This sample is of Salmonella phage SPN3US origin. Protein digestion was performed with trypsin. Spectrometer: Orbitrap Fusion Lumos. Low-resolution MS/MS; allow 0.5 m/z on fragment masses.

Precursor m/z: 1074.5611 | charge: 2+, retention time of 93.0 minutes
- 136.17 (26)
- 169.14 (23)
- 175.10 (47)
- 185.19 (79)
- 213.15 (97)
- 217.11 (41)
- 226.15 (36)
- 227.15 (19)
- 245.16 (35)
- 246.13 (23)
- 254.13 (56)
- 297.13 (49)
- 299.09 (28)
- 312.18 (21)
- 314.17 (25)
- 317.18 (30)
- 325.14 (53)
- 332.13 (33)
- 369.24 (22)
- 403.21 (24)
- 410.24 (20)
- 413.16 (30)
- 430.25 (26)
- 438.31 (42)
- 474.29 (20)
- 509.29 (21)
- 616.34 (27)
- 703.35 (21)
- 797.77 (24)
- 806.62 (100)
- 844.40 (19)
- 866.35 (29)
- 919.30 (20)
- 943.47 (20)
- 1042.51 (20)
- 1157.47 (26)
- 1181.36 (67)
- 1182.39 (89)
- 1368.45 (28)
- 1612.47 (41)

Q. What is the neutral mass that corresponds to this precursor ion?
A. 2147.108 Da, where the mass equals 2 times (m/z − 1.00728).

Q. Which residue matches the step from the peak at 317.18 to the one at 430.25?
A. A gap of 113.07 fits leucine or isoleucine (L/I), residue mass 113.08.

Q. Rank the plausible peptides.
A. IVVGPAPFSVGEEYSWLAAR
Confidence: 99%

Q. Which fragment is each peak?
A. 175.10: y1+ | 246.13: y2+ | 317.18: y3+ | 430.25: y4+ | 703.35: y6+ | 866.35: y7+ | 1181.36: y10+ | 806.62: y14++ | 919.30: y17++ | 213.15: b2+ | 312.18: b3+ | 369.24: b4+ | 299.09: y3-H2O+ | 185.19: a2+ | 438.31: a5+ | 509.29: a6+ | 616.34: y5+ or b7-H2O+ | 136.17: Y immonium

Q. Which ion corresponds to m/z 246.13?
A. The peak at m/z 246.13 is the ion y2+, which here means the last 2 residues (AR), charge 1+.